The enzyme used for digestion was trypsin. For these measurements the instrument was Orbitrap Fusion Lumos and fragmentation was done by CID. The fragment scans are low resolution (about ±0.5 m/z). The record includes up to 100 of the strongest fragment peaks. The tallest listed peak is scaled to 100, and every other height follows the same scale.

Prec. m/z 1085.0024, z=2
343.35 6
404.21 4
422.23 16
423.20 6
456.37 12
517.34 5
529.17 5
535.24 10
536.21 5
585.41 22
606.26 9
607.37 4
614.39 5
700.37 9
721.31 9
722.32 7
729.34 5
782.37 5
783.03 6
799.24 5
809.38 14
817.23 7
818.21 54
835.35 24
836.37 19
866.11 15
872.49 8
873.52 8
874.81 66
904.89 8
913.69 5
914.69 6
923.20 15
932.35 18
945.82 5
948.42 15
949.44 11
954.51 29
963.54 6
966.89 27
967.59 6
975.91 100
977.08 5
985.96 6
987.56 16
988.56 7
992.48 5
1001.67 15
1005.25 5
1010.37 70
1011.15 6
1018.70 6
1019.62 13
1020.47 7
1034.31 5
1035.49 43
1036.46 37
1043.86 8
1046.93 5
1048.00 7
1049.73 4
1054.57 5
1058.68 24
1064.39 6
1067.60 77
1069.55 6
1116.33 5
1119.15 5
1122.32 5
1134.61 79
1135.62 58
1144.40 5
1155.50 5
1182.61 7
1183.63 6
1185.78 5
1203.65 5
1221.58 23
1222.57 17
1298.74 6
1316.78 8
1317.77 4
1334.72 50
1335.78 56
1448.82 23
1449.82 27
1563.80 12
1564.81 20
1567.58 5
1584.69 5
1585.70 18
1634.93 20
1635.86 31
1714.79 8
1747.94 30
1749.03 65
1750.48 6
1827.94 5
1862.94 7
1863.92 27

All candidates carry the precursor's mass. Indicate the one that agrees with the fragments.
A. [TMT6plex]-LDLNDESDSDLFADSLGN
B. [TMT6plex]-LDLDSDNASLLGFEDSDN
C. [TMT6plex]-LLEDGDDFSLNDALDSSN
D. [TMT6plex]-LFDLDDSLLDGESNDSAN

Choice C ([TMT6plex]-LLEDGDDFSLNDALDSSN). Ion types: b and y; matched: 2 for A, 2 for B, 23 for C and 7 for D.

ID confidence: 0.99
Ions assigned:
ion	m/z
y4	422.23
y5	535.24
y6	606.26
y7	721.31
y8	835.35
y9	948.42
y10	1035.49
y11	1182.61
y15	1584.69
b1	343.35
b2	456.37
b3	585.41
b4	700.37
b6	872.49
b7	987.56
b8	1134.61
b9	1221.58
b10	1334.72
b11	1448.82
b12	1563.80
b13	1634.93
b14	1747.94
b15	1862.94
y4-H2O	404.21
y5-H2O	517.34
y15-NH3	1567.58
b9-H2O	1203.65
b10-H2O	1316.78
y4 isotope	423.20
y6 isotope	607.37
y9 isotope	949.44
b7 isotope	988.56
b8 isotope	1135.62
y11 isotope	1183.63
b9 isotope	1222.57
b10-H2O isotope	1317.77